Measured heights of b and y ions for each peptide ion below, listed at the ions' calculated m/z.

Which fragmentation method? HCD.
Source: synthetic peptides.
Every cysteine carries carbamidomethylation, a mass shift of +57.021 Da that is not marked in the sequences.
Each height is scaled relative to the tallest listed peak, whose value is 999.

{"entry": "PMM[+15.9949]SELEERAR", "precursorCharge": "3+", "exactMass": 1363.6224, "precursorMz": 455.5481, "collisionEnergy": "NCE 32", "productMz": [175.12,201.63,229.10,246.16,266.15,376.14,387.22,402.26,451.74,495.25,531.30,568.77,592.21,634.29,660.34,989.50], "rel": [206,88,235,59,470,88,323,88,118,764,88,911,29,999,88,59], "assignment": ["y1","y3 2+","b2","y2","y4 2+","b3","y6 2+","y3","y7 2+","y8 2+","y4","y9 2+","b5","y10 2+","y5","y8"]}

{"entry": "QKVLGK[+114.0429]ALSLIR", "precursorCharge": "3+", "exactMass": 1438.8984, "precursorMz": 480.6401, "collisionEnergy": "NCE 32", "productMz": [175.12,257.16,288.20,301.21,356.23,401.29,457.79,469.31,486.30,488.32,526.33,542.85,592.38,601.40,656.43,672.44,914.58,971.60], "rel": [120,20,90,20,90,170,60,30,50,999,80,30,10,589,30,509,20,40], "assignment": ["y1","b2","y2","y5 2+","b3","y3","y7 2+","b4","y8 2+","y4","b5","y9 2+","y10 2+","y5","y11 2+","y6","y7","y8"]}

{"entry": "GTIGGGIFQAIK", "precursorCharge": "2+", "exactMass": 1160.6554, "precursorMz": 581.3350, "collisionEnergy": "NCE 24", "productMz": [147.11,159.08,260.20,272.16,329.18,331.23,386.20,417.25,443.22,445.76,459.29,502.30,552.82,556.31,606.36,719.45,776.47,831.44,833.49,890.51,902.47,1003.59,1015.56], "rel": [170,100,60,50,180,90,40,10,20,20,60,809,30,40,240,60,140,10,360,999,20,100,40], "assignment": ["y1","b2","y2","b3","b4","y3","b5","y8 2+","b6","y9 2+","y4","y10 2+","y11 2+","b7","y5","y6","y7","b9","y8","y9","b10","y10","b11"]}

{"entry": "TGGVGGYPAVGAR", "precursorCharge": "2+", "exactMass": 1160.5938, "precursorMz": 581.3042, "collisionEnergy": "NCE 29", "productMz": [159.08,175.12,216.10,285.67,303.18,315.17,372.19,402.25,429.21,473.28,473.76,570.34,592.27,733.40,790.42,847.44,946.51,1003.53], "rel": [90,30,519,50,90,140,30,30,20,30,20,779,40,100,230,999,40,40], "assignment": ["b2","y1","b3","y6 2+","y3","b4","b5","y4","b6","y5","y10 2+","y6","b7","y7","y8","y9","y10","y11"]}

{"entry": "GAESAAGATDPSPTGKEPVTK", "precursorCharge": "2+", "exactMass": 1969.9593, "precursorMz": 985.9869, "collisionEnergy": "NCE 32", "productMz": [129.07,147.11,248.16,258.11,345.14,347.23,416.18,444.28,487.21,544.24,570.82,573.32,615.27,628.33,678.85,701.42,714.37,716.32,742.88,758.44,778.40,813.92,831.35,857.44,859.49,912.93,921.96,956.54,1015.43,1043.57,1140.63,1255.65,1270.55,1356.70,1398.65,1427.74,1484.76,1527.69,1555.80,1626.83,1723.81], "rel": [50,30,180,70,70,20,150,360,130,70,100,70,100,20,20,30,30,30,110,70,120,60,100,90,20,20,30,220,30,40,999,140,10,180,10,80,210,100,120,30,30], "assignment": ["b2","y1","y2","b3","b4","y3","b5","y4","b6","b7","y11 2+","y5","b8","y12 2+","y13 2+","y6","y14 2+","b9","y15 2+","y7","y16 2+","y17 2+","b10","y18 2+","y8","b20 2+","y19 2+","y9","b12","y10","y11","y12","b15","y13","b16","y14","y15","b17","y16","y17","b19"]}

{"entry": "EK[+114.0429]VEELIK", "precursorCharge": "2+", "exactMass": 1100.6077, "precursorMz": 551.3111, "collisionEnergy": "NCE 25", "productMz": [147.11,260.20,372.19,373.28,471.26,486.79,502.32,600.30,631.37,729.34,730.43,842.43,955.51], "rel": [470,240,190,160,110,160,230,20,539,30,999,120,140], "assignment": ["y1","y2","b2","y3","b3","y7 2+","y4","b4","y5","b5","y6","b6","b7"]}

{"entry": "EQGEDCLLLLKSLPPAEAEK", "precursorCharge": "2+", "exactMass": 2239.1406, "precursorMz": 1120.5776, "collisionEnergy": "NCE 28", "productMz": [147.11,347.19,644.33,741.38,832.31,841.48,854.46,941.49,945.40,992.03,1047.52,1069.59,1171.57,1182.67,1295.76,1408.84,1499.78], "rel": [40,50,60,999,50,80,50,290,130,80,50,270,60,180,130,70,160], "assignment": ["y1","y3","y6","y7","b7","y15 2+","y8","y9","b8","y18 2+","b19 2+","y10","b10","y11","y12","y13","b13"]}